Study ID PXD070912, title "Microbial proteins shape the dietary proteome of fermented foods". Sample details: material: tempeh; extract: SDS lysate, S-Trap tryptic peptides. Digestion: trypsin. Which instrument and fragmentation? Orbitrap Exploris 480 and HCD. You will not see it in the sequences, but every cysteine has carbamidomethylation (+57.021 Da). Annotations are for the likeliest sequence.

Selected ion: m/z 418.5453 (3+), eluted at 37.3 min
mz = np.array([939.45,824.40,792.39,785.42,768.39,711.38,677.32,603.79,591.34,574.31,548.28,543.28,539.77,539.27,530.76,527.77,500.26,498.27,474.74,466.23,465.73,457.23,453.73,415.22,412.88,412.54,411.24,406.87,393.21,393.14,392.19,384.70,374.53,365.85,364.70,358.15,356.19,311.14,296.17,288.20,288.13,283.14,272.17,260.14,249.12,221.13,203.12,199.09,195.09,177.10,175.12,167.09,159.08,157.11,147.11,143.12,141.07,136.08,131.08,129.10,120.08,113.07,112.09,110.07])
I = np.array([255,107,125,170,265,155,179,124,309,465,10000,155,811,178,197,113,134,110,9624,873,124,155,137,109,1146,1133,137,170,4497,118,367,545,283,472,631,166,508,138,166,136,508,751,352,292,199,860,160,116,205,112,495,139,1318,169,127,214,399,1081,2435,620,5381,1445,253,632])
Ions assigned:
y1 175.12
y2 272.17
y4 591.34
y4²⁺ 296.17
y5²⁺ 364.70
y6 785.42
y6²⁺ 393.21
y7²⁺ 474.74
y8²⁺ 548.28
y8³⁺ 365.85
b2 159.08
y1-H2O 157.11
y3-NH3 411.24
y4-NH3 574.31
y5-NH3²⁺ 356.19
y6-NH3 768.39
y6-NH3²⁺ 384.70
y7-NH3²⁺ 466.23
y8-NH3²⁺ 539.77
b2-H2O 141.07
b3-H2O 288.13
a2 131.08
prec-H2O³⁺ 412.54
int(GH-CO) 167.09
int(GH) 195.09
int(TF-CO) 221.13
int(TF) 249.12
int(FY-CO) 283.14
int(FY) 311.14
int(YGH) 358.15
int(HYR) 457.23
imm H 110.07
imm R-NH3 112.09
imm F 120.08
imm Y 136.08
prec-H2O³⁺ iso1 412.88
First choice: GTFYGHYRPR
Assignment confidence: 99%
Elemental formula: C58H80N18O14; Intensity explained: 88%; Bonds covered: 7 of 9; Stretches of unproven order: G1-T2, Y7-R8